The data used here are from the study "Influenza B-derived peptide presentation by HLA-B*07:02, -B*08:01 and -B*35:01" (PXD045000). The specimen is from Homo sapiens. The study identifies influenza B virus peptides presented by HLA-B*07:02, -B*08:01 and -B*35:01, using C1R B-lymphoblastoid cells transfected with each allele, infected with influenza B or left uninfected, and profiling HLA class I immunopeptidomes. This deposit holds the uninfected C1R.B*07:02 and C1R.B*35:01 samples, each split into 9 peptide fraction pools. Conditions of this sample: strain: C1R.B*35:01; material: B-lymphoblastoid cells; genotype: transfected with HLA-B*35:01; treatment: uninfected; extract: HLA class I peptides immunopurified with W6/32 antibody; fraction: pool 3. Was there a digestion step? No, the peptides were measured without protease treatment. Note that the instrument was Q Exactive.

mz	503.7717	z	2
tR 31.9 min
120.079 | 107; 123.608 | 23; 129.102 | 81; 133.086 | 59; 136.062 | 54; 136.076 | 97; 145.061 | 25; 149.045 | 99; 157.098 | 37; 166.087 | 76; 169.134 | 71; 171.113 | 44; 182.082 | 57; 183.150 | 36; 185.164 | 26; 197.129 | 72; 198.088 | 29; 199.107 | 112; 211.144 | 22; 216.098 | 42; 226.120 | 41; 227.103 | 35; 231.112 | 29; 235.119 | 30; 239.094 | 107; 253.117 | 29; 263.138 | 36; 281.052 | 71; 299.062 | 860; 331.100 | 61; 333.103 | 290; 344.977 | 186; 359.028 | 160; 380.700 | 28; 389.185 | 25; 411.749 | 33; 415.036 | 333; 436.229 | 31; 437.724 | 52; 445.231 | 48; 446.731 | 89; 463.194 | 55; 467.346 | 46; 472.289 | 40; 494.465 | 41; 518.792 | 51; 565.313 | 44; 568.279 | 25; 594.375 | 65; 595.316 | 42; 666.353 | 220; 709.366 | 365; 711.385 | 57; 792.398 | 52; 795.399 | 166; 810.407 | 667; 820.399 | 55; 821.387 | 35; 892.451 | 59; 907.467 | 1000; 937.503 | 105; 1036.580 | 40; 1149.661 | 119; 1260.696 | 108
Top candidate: VPTNVRSSF (confidence 0.90); else VPTSDKGRF (confidence 0.05)
More than one peptide fits the precursor and some of the fragments.
Calculated mass: 1005.5243 Da; Precursor mass error: +4.5 ppm; Matched intensity: 35%; Species: Homo sapiens; Stretches of unproven order: V5-S7
Explained peaks, taking the likeliest candidate: y1 +F at 166.087, y2 +S at 253.117, y5 +VRS at 595.316, y6 +N at 709.366, y7 +T at 810.407, y8 +P at 907.467, b2 +VP at 197.129, y7-H2O at 792.398, y8-H2O^2 at 445.231, a2 at 169.134, immonium F at 120.079